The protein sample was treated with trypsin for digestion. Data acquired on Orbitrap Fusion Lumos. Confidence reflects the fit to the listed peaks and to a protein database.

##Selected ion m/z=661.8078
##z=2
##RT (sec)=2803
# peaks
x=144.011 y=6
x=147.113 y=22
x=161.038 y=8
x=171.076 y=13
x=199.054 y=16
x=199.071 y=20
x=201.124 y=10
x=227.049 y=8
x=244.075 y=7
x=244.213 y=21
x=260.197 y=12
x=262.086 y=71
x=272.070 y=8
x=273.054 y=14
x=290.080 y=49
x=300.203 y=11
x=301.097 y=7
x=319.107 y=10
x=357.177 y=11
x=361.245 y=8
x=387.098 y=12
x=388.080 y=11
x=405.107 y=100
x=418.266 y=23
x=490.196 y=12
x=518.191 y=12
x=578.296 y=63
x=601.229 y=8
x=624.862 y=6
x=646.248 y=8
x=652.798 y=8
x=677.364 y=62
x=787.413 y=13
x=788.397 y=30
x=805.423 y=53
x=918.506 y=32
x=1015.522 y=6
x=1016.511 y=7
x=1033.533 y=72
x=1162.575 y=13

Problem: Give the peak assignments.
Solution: 147.113 y1 +K, 260.197 y2 +L, 361.245 y3 +T, 418.266 y4 +G, 578.296 y5 +C(+57.02), 677.364 y6 +V, 805.423 y7 +Q, 918.506 y8 +L, 1033.533 y9 +D, 1162.575 y10 +E, 290.080 b2 +C(+57.02)E, 405.107 b3 +D, 518.191 b4 +L, 646.248 b5 +Q, 787.413 y7-18, 788.397 y7-17, 1015.522 y9-18, 1016.511 y9-17, 272.070 b2-18, 387.098 b3-18, 262.086 a2, 490.196 a4, 652.798 prec-18^2+, 301.097 int(C(+57.02)GT-18), 319.107 int(C(+57.02)GT), 357.177 int(DLQ)

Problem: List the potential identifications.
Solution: C(+57.02)EDLQVC(+57.02)GTLK
Reliability: 99%

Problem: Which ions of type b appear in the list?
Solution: b2, b3, b4 and b5.